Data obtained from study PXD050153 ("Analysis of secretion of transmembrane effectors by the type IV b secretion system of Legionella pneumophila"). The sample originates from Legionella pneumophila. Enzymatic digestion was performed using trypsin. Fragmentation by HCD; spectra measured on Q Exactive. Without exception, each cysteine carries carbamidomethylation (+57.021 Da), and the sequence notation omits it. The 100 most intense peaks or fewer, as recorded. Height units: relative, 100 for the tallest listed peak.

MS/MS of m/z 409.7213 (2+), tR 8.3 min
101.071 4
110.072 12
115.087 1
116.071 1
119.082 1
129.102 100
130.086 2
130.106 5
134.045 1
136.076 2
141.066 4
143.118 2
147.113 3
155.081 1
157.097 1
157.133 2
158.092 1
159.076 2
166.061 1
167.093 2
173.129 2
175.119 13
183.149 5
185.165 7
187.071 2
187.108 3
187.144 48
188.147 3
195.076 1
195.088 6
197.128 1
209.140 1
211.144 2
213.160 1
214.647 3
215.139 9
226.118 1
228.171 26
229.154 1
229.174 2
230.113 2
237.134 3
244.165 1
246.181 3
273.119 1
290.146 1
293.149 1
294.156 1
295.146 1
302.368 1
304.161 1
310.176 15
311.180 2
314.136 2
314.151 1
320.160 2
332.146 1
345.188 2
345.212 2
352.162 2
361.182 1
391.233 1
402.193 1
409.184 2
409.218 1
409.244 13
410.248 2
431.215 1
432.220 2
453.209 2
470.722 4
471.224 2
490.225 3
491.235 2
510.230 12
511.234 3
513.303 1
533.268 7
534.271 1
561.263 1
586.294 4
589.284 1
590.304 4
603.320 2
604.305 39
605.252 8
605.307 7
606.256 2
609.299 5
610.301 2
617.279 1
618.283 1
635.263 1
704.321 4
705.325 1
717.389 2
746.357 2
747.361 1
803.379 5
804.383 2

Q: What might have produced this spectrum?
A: TLATQER
Confidence in the match: 0.99

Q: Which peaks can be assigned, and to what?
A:
  101.071 Q immonium
  158.092 y1-17
  175.119 y1
  187.144 a2
  188.147 a2 isotope
  197.128 b2-18
  215.139 b2
  304.161 y2
  432.220 y3
  533.268 y4
  534.271 y4 isotope
  586.294 y5-18
  604.305 y5
  605.307 y5 isotope
  717.389 y6